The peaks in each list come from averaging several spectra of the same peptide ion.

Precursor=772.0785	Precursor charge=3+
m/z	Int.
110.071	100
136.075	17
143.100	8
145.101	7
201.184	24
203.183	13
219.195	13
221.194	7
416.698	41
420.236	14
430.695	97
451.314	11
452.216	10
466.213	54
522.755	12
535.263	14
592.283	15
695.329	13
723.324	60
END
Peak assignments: 451.314 -> y1 +K(+304.21), 420.236 -> b1 +(+304.21)-D, 535.263 -> b2 +N(+0.98), 592.283 -> b3 +G, 723.324 -> b4 +M, 430.695 -> b5^2+ +H, 466.213 -> b6^2+ +A, 522.755 -> b7^2+ +L, 695.329 -> a4, 110.071 -> immonium H, 136.075 -> immonium Y
ID: (+304.21)-DN(+0.98)GMHALIIYDDLSK(+304.21) [near certain]
PTMs: an iTRAQ 8-plex tag on the N-terminus, deamidation on N2 and an iTRAQ 8-plex tag on K15 | Theoretical neutral mass: 2313.2136 Da | Matched intensity: 77% | Bond coverage: 8 of 14 | Order not shown by the fragments: I8-S14

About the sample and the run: Sample species: Arabidopsis thaliana. Fragmented using HCD.